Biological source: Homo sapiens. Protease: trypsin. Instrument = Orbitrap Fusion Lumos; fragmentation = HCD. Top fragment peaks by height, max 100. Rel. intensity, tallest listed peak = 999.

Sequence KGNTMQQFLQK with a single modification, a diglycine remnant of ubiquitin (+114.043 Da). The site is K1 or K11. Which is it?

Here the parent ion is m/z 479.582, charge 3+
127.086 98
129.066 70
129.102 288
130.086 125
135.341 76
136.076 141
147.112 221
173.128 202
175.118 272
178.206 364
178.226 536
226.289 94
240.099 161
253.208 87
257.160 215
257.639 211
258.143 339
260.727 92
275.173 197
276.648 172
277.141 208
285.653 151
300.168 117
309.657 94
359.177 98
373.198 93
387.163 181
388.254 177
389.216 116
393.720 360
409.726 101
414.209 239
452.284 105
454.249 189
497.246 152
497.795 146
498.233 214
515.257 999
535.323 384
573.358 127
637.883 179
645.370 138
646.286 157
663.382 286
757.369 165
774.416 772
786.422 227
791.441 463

ion(s): b4 at 515.257, y4 at 535.323 and y6 at 791.441 | fits: K1 | does not fit: K11. Result: site K1, K[+114.0429]GNTMQQFLQK.

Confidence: 99%
Fragment annotation: 147.112: y1 | 275.173: y2 | 388.254: y3 | 535.323: y4 | 663.382: y5 | 791.441: y6 | 300.168: b2 | 414.209: b3 | 515.257: b4 | 129.102: y1-H2O | 130.086: y1-NH3 | 257.160: y2-H2O | 258.143: y2-NH3 | 774.416: y6-NH3 | 497.246: b4-H2O | 498.233: b4-NH3 | 389.216: QFL internal